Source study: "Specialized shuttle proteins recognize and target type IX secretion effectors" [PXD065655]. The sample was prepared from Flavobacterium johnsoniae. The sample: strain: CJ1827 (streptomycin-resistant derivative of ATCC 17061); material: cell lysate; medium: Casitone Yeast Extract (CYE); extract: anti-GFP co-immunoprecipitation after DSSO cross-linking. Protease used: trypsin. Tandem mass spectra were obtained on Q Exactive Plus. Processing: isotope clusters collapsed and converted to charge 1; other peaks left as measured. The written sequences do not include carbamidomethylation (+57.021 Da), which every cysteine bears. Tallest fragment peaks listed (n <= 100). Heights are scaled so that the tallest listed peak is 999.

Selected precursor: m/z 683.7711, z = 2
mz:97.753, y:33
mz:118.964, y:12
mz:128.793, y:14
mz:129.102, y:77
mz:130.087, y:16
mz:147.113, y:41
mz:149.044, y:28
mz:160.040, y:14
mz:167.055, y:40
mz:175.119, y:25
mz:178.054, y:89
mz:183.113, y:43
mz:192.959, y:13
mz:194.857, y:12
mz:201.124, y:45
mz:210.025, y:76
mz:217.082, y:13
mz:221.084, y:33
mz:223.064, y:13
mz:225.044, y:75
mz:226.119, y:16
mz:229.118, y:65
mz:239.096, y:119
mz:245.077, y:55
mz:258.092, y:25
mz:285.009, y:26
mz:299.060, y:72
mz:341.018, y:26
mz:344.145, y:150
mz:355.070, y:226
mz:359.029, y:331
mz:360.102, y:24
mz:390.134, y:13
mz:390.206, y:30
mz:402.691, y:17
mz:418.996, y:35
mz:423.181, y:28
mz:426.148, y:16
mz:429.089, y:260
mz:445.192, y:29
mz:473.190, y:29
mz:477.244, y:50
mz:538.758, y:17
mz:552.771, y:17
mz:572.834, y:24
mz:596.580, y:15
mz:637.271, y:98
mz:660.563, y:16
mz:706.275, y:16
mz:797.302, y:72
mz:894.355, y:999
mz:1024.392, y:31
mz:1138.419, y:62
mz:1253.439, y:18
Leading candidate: LDDEPCCSNTR (very high)
Modifications: only the fixed ones; Chemical formula: C51H83N17O23S2; Calculated mass: 1365.5289 Da; Error: -0.9 ppm; Intensity explained: 48%; Bond coverage: 9 of 10; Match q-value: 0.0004; Neutral mass: 1365.528 Da; Residues whose order the peaks leave open: N9-T10
Peak labels:
175.119: y1
201.124: a2
217.082: int(DE-CO)
229.118: b2
245.077: int(DE)
258.092: int(PC)
344.145: b3
360.102: int(DDE)
390.206: y3
445.192: a4
473.190: b4
477.244: y4
637.271: y5
797.302: y6
894.355: y7
1138.419: y9
1253.439: y10